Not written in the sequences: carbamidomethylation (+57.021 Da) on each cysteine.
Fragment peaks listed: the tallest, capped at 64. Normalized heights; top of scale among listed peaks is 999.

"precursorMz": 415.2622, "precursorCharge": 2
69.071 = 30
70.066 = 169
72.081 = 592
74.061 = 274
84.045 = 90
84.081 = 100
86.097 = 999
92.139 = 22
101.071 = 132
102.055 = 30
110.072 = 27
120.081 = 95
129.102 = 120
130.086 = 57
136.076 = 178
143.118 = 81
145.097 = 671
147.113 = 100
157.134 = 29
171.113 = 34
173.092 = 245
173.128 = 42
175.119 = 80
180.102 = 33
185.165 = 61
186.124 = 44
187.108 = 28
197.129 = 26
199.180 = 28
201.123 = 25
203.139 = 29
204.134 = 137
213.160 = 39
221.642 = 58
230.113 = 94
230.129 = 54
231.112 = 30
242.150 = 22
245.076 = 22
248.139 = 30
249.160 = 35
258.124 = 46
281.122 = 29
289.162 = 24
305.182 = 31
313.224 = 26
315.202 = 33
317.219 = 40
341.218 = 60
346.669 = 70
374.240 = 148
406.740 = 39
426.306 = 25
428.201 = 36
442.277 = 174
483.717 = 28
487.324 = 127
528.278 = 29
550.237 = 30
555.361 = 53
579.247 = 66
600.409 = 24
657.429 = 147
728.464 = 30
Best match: TAGLVLGAK
Assignment confidence: probable, 90%
Could also be: TAGLVLAGK [unlikely, 5%]
The order of two neighbouring residues is in doubt.
Modified residues: none; Elemental formula: C37H68N10O11; Monoisotopic mass: 828.5069 Da; Error: +3.5 ppm; Intensity explained: 62%; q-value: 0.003; Observed mass: 828.510 Da
Explained peaks, taking the likeliest candidate: immonium V (72.081); a1 (74.061); immonium K-17 (84.081); immonium L/I (86.097); y1-18 (129.102); y1-17 (130.086); int. GL-28 (143.118); a2 (145.097); y1 (147.113); int. GL (171.113); b2 (173.092); int. LV-28 (185.165); y2-17 (201.123); int. LV (213.160); b3 (230.113); int. AGL (242.150); int. AGLV (341.218); y5 (487.324); y6 (600.409); y7 (657.429); y8 (728.464)

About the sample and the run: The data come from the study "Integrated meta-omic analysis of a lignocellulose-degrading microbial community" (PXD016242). Conditions of this sample: organism: SEM1b microbial consortium (Ruminiclostridium thermocellum, Coprothermobacter proteolyticus, Methanothermobacter thermautotrophicus and others); material: cells from culture; medium: spruce cellulose medium; time: 38 h. Cleavage enzyme: trypsin. Fragment spectra were generated by HCD and measured on Q Exactive.